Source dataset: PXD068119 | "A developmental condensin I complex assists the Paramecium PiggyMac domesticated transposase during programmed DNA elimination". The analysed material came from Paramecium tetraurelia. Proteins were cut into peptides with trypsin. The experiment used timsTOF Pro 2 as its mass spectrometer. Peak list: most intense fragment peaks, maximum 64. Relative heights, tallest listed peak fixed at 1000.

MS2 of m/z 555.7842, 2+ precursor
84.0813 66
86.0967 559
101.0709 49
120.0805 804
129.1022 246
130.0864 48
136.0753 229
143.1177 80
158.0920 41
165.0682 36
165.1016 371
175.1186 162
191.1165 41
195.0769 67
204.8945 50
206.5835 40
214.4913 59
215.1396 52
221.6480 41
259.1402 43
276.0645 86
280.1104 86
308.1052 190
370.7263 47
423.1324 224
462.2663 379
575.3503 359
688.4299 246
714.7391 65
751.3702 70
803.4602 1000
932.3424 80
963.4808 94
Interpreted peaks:
y7: 803.4602
imm. F: 120.0805
imm. L/I: 86.0967
y4: 462.2663
y5: 575.3503
y6: 688.4299
b3: 423.1324
b2: 308.1052
y1: 175.1186
int C[Carbamidomethyl]D: 276.0645
a2: 280.1104
y2-NH3: 259.1402
y1-NH3: 158.0920
Peptide: FC[Carbamidomethyl]DLISVTR
Certainty: 99%
Mass error: -0.1 ppm | Explained intensity: 70% | Bonds covered: 5 of 8 | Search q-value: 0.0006 | Neutral mass: 1109.554 Da